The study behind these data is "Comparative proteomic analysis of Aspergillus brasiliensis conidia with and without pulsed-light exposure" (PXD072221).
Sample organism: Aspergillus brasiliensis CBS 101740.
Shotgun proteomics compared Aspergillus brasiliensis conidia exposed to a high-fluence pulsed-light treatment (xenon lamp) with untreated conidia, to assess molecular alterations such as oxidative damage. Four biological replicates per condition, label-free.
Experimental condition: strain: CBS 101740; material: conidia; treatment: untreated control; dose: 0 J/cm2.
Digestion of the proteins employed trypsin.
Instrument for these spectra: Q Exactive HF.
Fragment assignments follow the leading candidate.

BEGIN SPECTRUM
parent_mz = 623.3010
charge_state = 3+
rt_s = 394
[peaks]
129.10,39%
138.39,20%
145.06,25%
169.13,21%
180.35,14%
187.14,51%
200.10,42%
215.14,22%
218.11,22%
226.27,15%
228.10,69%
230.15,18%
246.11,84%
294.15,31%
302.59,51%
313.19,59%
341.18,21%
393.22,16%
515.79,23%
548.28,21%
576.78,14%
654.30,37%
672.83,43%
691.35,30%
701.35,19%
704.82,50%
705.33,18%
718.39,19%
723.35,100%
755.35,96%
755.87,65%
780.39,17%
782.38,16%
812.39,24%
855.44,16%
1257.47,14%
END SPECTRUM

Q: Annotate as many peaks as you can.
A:
| m/z | ion |
|---|---|
| 129.10 | y1-H2O+ |
| 145.06 | b2+ |
| 218.11 | a3+ |
| 228.10 | b3-H2O+ |
| 230.15 | y2-CH4SO+ |
| 246.11 | b3+ |
| 294.15 | y2+ |
| 341.18 | b4-H2O+ |
| 393.22 | y3+ |
| 654.30 | y11++ |
| 672.83 | y12-CH4SO++ |
| 704.82 | y12++ |
| 718.39 | y6-CH4SO+ |
| 723.35 | y13-CH4SO++ |
| 755.35 | y13++ |
| 782.38 | y6+ |

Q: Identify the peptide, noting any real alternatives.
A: SGTLTTSETAHNM[Oxidation]KVM[Oxidation]K
Chance of being right: 99%
Other possibilities: -